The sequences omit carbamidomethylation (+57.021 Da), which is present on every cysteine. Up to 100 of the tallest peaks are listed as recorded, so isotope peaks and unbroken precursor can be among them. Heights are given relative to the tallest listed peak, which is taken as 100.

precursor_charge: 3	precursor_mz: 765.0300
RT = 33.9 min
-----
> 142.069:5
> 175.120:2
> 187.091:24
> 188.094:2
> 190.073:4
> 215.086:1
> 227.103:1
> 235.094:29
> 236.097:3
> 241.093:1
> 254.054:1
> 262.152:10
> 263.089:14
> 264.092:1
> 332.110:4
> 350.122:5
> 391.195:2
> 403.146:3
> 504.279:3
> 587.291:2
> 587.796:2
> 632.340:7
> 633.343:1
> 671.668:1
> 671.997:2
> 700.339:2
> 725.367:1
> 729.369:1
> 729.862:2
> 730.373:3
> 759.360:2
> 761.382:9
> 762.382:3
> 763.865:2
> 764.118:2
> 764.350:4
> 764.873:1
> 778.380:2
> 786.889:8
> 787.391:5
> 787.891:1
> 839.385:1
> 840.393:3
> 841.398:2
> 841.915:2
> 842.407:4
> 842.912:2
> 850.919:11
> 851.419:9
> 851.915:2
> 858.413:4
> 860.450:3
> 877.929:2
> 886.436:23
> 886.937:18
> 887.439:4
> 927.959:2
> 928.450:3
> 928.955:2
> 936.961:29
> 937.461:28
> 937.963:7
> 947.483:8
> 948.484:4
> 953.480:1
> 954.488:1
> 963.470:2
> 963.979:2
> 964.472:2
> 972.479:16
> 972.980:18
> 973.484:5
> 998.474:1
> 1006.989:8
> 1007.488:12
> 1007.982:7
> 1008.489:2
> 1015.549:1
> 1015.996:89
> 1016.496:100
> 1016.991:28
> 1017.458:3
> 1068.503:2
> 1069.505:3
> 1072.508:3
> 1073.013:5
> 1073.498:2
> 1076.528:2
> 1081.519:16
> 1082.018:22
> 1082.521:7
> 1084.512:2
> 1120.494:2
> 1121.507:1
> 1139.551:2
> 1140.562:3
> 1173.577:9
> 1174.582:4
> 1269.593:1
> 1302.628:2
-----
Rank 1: MMSATAQNREPESVEQLESR [confident]
Modified residues: none
Molecular formula: C91H153N29O36S2
Mass error: +9.0 ppm
Matched intensity: 87%
Protein: Sorting nexin-8 (SNX8, Q9Y5X2)
Position in protein: 356-375
Neutral mass: 2292.068 Da
Explained peaks: 175.120 [y1] | 227.103 [internal EP] | 235.094 [a2] | 236.097 [a2 isotope] | 262.152 [y2] | 263.089 [b2] | 264.092 [b2 isotope] | 332.110 [b3-H2O] | 350.122 [b3] | 391.195 [y3] | 403.146 [b4-H2O] | 504.279 [y4] | 587.291 [y10++] | 587.796 [y10++ isotope] | 632.340 [y5] | 633.343 [y5 isotope] | 729.862 [y12++] | 761.382 [y6] | 762.382 [y6 isotope] | 778.380 [y13-NH3++] | 786.889 [y13++] | 787.391 [y13++ isotope] | 787.891 [y13++ 2nd isotope] | 841.915 [y14-H2O++] | 842.407 [y14-NH3++] | 842.912 [y14-NH3++ isotope] | 850.919 [y14++] | 851.419 [y14++ isotope] | 851.915 [y14++ 2nd isotope] | 860.450 [y7] | 877.929 [y15-NH3++] | 886.436 [y15++] | 886.937 [y15++ isotope] | 887.439 [y15++ 2nd isotope] | 927.959 [y16-H2O++] | 928.450 [y16-NH3++] | 928.955 [y16-NH3++ isotope] | 936.961 [y16++] | 937.461 [y16++ isotope] | 937.963 [y16++ 2nd isotope] | 947.483 [y8] | 948.484 [y8 isotope] | 963.470 [y17-H2O++] | 963.979 [y17-H2O++ isotope] | 964.472 [y17-H2O++ 2nd isotope] | 972.479 [y17++] | 972.980 [y17++ isotope] | 973.484 [y17++ 2nd isotope] | 1006.989 [y18-H2O++] | 1007.488 [y18-NH3++] | 1007.982 [y18-NH3++ isotope] | 1008.489 [y18-NH3++ 2nd isotope] | 1015.996 [y18++] | 1016.496 [y18++ isotope] | 1016.991 [y18++ 2nd isotope] | 1072.508 [y19-H2O++] | 1073.013 [y19-H2O++ isotope] | 1076.528 [y9] | 1081.519 [y19++] | 1082.018 [y19++ isotope] | 1082.521 [y19++ 2nd isotope] | 1120.494 [b10] | 1173.577 [y10] | 1174.582 [y10 isotope] | 1302.628 [y11]

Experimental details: Biological source: Homo sapiens. Spectra were acquired by HCD fragmentation.